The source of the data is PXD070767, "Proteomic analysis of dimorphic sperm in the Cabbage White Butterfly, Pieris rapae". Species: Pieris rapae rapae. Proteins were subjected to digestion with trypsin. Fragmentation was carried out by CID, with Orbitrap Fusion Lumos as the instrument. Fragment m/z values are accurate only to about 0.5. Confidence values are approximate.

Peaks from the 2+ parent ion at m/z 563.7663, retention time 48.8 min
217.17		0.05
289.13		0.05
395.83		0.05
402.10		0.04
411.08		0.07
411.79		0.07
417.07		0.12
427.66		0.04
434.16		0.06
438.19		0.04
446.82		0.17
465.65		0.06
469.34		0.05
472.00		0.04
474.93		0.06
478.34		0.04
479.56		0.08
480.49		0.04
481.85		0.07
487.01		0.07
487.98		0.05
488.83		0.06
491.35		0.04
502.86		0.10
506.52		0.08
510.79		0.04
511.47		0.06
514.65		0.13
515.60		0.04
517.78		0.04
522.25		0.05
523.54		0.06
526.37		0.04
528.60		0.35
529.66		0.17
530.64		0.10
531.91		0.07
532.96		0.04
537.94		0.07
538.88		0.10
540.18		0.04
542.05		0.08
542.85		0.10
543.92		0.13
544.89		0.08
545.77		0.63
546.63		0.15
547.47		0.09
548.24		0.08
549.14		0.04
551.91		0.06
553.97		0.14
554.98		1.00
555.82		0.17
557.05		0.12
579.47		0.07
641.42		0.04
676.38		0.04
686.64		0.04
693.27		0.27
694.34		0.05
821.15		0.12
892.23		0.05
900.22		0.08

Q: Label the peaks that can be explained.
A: 289.13 (y2); 417.07 (y3); 434.16 (b4); 446.82 (y7 2+); 554.98 (precursor-H2O 2+); 693.27 (y5); 694.34 (y5 M+1); 821.15 (y6 or b7-NH3); 892.23 (y7)

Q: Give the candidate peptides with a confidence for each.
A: FSAQEFQNR (prob. 0.95)

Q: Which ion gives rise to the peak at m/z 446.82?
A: The signal at m/z 446.82 is annotated y7 2+: the last 7 residues (AQEFQNR), charge 2+.

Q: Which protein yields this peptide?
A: EDR1/CTR1/ARMC3-like peptidase-like domain-containing protein (PIBRA_LOCUS1492, A0A9P0X1W9, Pieris brassicae), residues 56 to 64; number of other genes with the same peptide: 1.

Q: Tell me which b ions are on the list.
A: b4.

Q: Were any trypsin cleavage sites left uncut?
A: No.